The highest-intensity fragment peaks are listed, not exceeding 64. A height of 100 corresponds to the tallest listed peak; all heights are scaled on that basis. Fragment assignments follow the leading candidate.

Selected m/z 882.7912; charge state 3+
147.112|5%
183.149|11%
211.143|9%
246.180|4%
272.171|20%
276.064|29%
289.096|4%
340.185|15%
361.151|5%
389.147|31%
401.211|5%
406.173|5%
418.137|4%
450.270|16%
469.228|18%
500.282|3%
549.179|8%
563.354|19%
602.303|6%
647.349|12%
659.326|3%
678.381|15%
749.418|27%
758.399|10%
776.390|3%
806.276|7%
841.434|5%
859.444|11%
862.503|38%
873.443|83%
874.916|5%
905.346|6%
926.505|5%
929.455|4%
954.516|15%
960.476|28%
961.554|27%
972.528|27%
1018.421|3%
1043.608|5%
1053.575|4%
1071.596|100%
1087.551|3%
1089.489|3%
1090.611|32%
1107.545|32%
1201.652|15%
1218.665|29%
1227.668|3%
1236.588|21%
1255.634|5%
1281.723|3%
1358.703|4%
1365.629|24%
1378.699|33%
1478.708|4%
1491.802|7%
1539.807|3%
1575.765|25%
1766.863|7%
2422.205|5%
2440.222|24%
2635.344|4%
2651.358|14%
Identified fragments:
b9	1071.596
y7	873.443
y9	1107.545
y8	960.476
b8	972.528
y13	1575.765
y11	1365.629
y10	1236.588
y2	272.171
internal PIEE	469.228
internal PIE	340.185
b8-18	954.516
y5	647.349
internal PI-28	183.149
b7	859.444
b6	758.399
internal PI	211.143
b4	602.303
b7-18	841.434
y3	401.211
y12	1478.708
b9-18	1053.575
y6	776.390
b13	1539.807
b5	659.326
b11	1281.723
y4	500.282
Ranking: {"FFLH[Carbamidomethyl]GVTLVPIEEFSPEFVEPR": "35%", "[Carbamidomethyl]-FFLHGVTLVPIEEFSPEFVEPR": "35%", "none of these": "30%"}
The doubt is over which residue is modified.
Neutral mass: 2645.352 Da

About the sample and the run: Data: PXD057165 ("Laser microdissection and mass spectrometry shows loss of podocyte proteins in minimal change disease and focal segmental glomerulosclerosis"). Material from Homo sapiens was analysed. Sample conditions: material: kidney glomeruli (laser-microdissected, FFPE biopsy); clinical group: control (time zero kidney transplant). The protease used was trypsin. Instrument | Q Exactive.